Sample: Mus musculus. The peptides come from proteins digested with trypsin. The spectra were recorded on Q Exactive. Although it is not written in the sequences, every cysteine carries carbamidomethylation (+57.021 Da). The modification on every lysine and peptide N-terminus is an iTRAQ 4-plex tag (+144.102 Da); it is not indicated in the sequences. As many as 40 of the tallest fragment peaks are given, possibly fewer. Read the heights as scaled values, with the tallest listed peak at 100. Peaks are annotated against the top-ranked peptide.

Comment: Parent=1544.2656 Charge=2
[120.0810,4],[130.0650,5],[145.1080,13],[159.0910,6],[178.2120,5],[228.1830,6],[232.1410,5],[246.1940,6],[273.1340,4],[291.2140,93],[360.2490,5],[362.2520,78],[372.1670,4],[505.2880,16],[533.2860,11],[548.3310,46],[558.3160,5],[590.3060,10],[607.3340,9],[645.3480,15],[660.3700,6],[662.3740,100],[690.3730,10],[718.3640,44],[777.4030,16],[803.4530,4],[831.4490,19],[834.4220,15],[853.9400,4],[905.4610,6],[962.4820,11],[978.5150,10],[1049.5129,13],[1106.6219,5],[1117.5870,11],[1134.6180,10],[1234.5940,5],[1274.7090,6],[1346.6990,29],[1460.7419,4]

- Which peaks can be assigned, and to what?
  291.21 = y1 +K, 362.25 = y2 +A, 548.33 = y3 +W, 662.37 = y4 +N, 777.40 = y5 +N(deam), 834.42 = y6 +G, 905.46 = y7 +A, 962.48 = y8 +G, 1049.51 = y9 +S, 1234.59 = y11 +GQ, 232.14 = b1 +S, 533.29 = b4 +GPF, 590.31 = b5 +G, 718.36 = b6 +Q, 831.45 = b7 +I, 978.52 = b8 +F, 1134.62 = b9 +R, 1346.70 = b11 +PD, 1460.74 = b12 +N, 853.94 = b14^2 +FV, 645.35 = y4-NH3, 1117.59 = b9-NH3, 505.29 = a4, 690.37 = a6, 803.45 = a7, 1106.62 = a9, 372.17 = internal-NWA, 120.08 = immonium F, 159.09 = immonium W, 145.11 = intact tag

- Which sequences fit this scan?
  * SGPFGQIFRPDNFVFGQSGAGN(deam)NWAK	98%

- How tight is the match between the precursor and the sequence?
  With a calculated m/z of 1544.2694, the error comes to -2.5 ppm.

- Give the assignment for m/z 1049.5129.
  Peak m/z 1049.5129 -> y9: the last 9 residues (SGAGNNWAK), charge 1+.

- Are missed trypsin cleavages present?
  The peptide contains none.